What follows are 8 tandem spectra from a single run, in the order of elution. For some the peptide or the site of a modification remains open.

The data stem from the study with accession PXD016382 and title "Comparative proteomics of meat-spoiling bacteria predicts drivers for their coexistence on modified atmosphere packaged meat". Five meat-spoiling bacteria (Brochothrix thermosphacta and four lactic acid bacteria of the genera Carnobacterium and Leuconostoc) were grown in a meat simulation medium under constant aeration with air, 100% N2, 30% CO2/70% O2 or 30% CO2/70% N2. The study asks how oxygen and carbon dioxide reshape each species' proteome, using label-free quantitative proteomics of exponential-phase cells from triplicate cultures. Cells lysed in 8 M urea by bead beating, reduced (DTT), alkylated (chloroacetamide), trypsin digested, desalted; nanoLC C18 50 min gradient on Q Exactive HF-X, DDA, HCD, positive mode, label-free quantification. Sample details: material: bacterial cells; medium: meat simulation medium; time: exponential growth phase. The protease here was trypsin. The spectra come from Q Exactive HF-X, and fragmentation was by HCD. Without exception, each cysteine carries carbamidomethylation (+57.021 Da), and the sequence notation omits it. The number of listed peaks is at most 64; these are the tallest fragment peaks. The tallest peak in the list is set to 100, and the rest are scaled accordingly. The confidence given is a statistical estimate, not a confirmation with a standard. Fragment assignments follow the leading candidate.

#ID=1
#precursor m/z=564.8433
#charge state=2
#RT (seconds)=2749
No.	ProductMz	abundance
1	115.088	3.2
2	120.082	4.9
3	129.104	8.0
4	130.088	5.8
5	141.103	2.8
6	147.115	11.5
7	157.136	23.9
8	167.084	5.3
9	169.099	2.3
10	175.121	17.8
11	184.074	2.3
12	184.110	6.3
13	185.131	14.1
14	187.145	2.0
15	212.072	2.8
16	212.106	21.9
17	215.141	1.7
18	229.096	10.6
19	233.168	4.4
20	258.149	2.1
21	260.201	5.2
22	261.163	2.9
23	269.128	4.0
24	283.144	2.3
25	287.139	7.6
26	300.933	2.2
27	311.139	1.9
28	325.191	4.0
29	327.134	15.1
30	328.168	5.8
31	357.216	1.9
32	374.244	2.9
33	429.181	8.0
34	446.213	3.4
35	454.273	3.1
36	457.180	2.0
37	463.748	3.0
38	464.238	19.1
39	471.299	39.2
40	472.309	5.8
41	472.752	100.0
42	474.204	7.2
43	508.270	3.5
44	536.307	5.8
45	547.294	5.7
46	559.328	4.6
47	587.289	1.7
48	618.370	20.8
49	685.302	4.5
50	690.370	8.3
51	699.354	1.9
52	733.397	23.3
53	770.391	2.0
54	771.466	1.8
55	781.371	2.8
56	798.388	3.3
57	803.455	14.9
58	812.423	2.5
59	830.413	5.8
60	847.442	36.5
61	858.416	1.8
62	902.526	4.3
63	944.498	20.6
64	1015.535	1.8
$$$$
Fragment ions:
mz,ion
147.115,y1 +K
260.201,y2 +L
771.466,y7
258.149,b3 +TGV
357.216,b4 +V
129.104,y1-H2O
130.088,y1-NH3
Rank 1: TGVVIETPALK at M+1 0.30

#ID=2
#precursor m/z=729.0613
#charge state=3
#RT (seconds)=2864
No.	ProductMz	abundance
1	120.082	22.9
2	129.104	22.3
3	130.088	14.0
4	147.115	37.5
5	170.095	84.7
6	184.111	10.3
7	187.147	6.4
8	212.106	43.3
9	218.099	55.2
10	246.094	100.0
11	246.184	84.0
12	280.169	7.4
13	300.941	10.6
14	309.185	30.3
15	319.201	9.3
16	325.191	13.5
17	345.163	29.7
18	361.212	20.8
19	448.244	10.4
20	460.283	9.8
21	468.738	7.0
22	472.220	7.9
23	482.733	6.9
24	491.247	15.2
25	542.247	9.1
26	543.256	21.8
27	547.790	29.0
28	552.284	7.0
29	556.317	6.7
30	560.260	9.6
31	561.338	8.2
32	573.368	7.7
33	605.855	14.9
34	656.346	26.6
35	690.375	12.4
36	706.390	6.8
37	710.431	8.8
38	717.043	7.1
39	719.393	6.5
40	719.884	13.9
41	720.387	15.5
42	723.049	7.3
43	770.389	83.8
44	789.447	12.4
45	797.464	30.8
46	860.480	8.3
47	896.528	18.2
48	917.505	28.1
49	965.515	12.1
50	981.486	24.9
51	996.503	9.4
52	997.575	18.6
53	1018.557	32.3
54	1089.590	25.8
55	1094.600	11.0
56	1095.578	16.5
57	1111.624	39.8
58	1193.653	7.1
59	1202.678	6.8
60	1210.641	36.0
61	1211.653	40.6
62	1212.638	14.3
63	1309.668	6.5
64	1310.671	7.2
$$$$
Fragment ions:
mz,ion
147.115,y1 +K
319.201,y3 +AT
448.244,y4 +E
690.375,y6 +EL
789.447,y7 +V
860.480,y8 +A
917.505,y9 +G
1018.557,y10 +T
1089.590,y11 +A
1202.678,y12 +L
472.220,b4
543.256,b5 +A
656.346,b6 +I
770.389,b7 +N
981.486,b9 +PN
491.247,b9 2+
547.790,b10 2+ +L
129.104,y1-H2O
130.088,y1-NH3
170.095,b3-H2O 2+
482.733,b9-NH3 2+
325.191,int(INP)
Rank 1: READAINPNLATGAVELEATK at M+2 0.99
Molecular formula: C92H155N27O34

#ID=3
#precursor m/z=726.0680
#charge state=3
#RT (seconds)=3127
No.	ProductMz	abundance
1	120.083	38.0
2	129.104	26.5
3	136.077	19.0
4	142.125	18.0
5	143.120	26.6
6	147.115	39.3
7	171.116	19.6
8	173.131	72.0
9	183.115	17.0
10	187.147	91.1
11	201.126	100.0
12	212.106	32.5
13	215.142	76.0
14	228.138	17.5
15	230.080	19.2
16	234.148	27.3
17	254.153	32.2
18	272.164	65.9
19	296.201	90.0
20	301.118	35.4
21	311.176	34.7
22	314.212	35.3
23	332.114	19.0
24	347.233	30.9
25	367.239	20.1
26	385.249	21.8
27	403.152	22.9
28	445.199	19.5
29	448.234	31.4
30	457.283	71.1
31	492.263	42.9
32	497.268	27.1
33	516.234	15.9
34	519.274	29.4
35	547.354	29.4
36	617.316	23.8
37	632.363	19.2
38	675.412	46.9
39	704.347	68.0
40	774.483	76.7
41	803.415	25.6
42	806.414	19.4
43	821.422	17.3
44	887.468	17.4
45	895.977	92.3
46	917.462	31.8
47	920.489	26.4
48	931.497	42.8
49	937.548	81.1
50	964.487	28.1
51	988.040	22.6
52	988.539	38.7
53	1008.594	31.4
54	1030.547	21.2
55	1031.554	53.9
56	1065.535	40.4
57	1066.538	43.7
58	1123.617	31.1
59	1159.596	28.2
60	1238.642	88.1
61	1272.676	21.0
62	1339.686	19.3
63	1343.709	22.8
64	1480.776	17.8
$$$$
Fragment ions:
mz,ion
147.115,y1 +K
457.283,y4 +PNV
617.316,y5 +C
704.347,y6 +S
803.415,y7 +V
917.462,y8 +N
1030.547,y9 +L
1159.596,y10 +E
1272.676,y11 +I
1343.709,y12 +A
1480.776,y13 +H
895.977,y16 2+ +PNV
931.497,y17 2+ +A
988.040,y18 2+ +L
1031.554,y19 2+ +S
201.126,b2 +IS
314.212,b3 +L
385.249,b4 +A
129.104,y1-H2O
887.468,y16-NH3 2+
183.115,b2-H2O
296.201,b3-H2O
367.239,b4-H2O
173.131,a2
254.153,int(SLA-H2O)
272.164,int(SLA)
311.176,int(PNV)
448.234,int(PNVH)
519.274,int(PNVHA)
632.363,int(PNVHAI)
988.539,y18 2+ isotope
Rank 1: ISLAPNVHAIELNVSCPNVK at M+1 0.99
Molecular formula: C95H159N27O29S

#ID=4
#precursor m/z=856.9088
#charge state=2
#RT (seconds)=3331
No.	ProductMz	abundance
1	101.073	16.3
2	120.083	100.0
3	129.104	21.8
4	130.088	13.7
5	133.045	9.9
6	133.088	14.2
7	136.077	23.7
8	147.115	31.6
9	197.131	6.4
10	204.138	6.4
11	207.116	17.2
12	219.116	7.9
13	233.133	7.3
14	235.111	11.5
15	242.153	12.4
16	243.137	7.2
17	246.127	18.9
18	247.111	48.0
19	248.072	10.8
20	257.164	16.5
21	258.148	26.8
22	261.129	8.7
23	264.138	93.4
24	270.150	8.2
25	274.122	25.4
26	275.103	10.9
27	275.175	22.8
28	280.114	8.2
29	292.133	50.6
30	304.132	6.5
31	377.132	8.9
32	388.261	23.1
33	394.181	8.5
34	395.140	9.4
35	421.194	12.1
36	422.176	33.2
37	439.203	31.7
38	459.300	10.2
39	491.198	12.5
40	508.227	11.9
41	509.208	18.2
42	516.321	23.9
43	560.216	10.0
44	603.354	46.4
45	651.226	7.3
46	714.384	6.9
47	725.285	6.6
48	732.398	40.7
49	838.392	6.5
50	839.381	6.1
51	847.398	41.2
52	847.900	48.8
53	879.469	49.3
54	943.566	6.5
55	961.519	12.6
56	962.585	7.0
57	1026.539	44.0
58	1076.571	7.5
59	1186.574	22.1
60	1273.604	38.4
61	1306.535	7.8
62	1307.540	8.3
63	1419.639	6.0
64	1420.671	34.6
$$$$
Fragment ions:
mz,ion
147.115,y1 +K
275.175,y2 +Q
388.261,y3 +L
459.300,y4 +A
516.321,y5 +G
603.354,y6 +S
732.398,y7 +E
879.469,y8 +F
1026.539,y9 +F
1186.574,y10 +C
1273.604,y11 +S
1420.671,y12 +F
292.133,b2 +QY
439.203,b3 +F
129.104,y1-H2O
130.088,y1-NH3
257.164,y2-H2O
258.148,y2-NH3
714.384,y7-H2O
274.122,b2-H2O
275.103,b2-NH3
421.194,b3-H2O
422.176,b3-NH3
508.227,b4-H2O
509.208,b4-NH3
1306.535,b11-H2O
101.073,a1
264.138,a2
847.398,p-H2O 2+
207.116,int(FS-CO)
235.111,int(FS)
242.153,int(LQ)
248.072,int(SC)
377.132,int(FSC-H2O)
395.140,int(FSC)
120.083,immonium F
133.045,immonium C(cam)
136.077,immonium Y
847.900,p-H2O 2+ isotope
1307.540,b11-H2O isotope
Rank 1: QYFSCFFESGALQK at M+1 0.99
Molecular formula: C79H110N18O23S

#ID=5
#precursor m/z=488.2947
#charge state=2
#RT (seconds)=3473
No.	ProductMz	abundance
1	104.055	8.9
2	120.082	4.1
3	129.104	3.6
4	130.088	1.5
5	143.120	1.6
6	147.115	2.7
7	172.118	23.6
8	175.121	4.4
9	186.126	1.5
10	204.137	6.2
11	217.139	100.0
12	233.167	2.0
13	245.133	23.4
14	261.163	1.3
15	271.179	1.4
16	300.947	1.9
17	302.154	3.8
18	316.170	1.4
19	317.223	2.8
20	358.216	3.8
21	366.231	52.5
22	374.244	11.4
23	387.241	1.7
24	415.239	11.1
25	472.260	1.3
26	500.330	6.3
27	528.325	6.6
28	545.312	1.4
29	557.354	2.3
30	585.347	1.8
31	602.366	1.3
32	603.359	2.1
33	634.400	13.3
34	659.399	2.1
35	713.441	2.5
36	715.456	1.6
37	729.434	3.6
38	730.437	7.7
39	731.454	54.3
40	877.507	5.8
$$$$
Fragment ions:
mz,ion
147.115,y1 +K
204.137,y2 +G
602.366,y5 +IER
715.456,y6 +I
415.239,b7 2+
129.104,y1-H2O
130.088,y1-NH3
186.126,y2-H2O
472.260,y4-NH3
585.347,y5-NH3
104.055,immonium M
Rank 1: IM[+15.9949]IIERGK 0.35 or MIAIQRSR at M+1 0.05
Different peptides fit this precursor.

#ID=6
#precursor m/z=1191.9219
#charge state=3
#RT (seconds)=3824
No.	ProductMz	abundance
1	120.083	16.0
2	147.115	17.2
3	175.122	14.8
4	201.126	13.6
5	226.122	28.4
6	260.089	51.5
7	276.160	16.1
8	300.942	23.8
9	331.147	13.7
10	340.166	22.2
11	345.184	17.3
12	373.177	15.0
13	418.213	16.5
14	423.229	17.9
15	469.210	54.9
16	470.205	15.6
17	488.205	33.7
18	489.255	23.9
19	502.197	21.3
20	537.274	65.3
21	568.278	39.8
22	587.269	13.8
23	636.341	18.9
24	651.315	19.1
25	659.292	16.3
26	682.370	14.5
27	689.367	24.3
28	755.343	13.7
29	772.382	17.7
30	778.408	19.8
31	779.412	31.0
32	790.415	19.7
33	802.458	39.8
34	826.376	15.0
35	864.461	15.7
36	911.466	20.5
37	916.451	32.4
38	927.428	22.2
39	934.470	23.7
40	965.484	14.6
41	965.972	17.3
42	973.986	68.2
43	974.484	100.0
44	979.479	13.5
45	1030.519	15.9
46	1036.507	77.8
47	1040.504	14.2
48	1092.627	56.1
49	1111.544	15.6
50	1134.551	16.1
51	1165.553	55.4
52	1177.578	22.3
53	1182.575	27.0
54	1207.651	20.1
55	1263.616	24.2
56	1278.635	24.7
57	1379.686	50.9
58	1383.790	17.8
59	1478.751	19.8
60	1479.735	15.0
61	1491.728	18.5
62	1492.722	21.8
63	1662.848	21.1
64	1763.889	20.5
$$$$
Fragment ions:
mz,ion
147.115,y1 +K
276.160,y2 +E
423.229,y3 +F
537.274,y4 +N
636.341,y5 +V
864.461,y7 +DL
979.479,y8 +D
1036.507,y9 +G
1165.553,y10 +E
1278.635,y11 +L
1379.686,y12 +T
1478.751,y13 +V
973.986,y17 2+
1030.519,y18 2+ +L
1492.722,y26 2+
587.269,b6
934.470,b9 +FTV
1134.551,b11 +AE
965.484,y17-NH3 2+
916.451,b9-H2O
340.166,int(PQN)
469.210,int(PQNE)
568.278,int(PQNEV)
120.083,immonium F
974.484,y17 2+ isotope
Rank 1: ASGIEEFTVAETEM[+15.9949]LPQNEVTLEGDDLVNFEK at M+3 0.98
Molecular formula: C154H240N36O59S

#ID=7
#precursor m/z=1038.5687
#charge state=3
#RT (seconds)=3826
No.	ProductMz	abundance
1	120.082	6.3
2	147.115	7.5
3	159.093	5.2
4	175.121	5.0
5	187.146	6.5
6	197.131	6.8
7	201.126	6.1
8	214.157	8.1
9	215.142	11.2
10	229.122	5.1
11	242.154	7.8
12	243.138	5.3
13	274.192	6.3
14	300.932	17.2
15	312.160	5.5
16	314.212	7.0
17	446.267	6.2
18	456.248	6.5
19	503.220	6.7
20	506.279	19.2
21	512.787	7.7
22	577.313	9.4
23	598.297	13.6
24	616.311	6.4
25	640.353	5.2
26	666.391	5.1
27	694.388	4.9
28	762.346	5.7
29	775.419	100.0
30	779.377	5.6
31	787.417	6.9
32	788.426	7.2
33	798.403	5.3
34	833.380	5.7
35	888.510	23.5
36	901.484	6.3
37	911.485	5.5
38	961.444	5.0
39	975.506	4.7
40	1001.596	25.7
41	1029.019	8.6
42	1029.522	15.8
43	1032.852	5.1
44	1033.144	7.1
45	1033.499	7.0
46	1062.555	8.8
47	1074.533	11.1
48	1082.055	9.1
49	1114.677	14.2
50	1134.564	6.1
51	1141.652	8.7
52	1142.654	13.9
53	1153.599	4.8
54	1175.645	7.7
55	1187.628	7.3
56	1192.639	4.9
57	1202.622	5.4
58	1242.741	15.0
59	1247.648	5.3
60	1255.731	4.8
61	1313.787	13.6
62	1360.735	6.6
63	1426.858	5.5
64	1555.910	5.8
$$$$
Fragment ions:
mz,ion
175.121,y1 +R
274.192,y2 +V
775.419,y6
1033.499,y8 +EE
1134.564,y9 +T
1247.648,y10 +L
1360.735,y11 +L
215.142,b2 +TI
197.131,b2-H2O
312.160,b3-NH3
666.391,b7-NH3
187.146,a2
159.093,immonium W
Rank 1: TINGLLAPTNGTVTVGNQLLTEETVWDVR at M+2 0.55 or TIN[+0.9840]GLLAPTNGTVTVGNQLLTEETVWDVR at M+1 0.25 or TINGLLAPTN[+0.9840]GTVTVGNQLLTEETVWDVR at M+1 0.05
Deamidation and a 13C precursor both add about 1 Da.

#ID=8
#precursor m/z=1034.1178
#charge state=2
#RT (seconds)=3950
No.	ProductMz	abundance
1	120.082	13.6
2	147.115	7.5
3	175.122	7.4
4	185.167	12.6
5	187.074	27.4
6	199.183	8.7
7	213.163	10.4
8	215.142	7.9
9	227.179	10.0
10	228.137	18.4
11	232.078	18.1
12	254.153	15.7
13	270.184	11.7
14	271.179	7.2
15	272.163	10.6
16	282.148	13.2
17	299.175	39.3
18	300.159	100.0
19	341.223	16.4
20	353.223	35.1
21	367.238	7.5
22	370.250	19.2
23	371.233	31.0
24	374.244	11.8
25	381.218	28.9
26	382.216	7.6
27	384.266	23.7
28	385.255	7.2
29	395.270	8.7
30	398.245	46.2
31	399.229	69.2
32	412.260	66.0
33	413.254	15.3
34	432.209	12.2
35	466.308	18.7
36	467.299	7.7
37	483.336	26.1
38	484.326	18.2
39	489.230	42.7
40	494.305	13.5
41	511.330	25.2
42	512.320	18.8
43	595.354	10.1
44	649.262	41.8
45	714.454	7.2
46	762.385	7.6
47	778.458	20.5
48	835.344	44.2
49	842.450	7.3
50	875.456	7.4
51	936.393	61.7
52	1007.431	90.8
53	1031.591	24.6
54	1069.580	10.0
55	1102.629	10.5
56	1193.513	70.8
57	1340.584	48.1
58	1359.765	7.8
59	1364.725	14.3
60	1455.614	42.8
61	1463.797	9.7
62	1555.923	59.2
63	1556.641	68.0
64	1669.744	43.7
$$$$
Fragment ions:
mz,ion
147.115,y1 +K
374.244,y4 +GIG
714.454,y7 +QVL
778.458,y15 2+
228.137,b3 +GGI
341.223,b4 +I
412.260,b5 +A
511.330,b6 +V
1463.797,b15-NH3
384.266,a5
483.336,a6
120.082,immonium F
Rank 1: GGIIAVPVGQFEAIQVLGIGK at M+1 0.85
Molecular formula: C96H160N24O26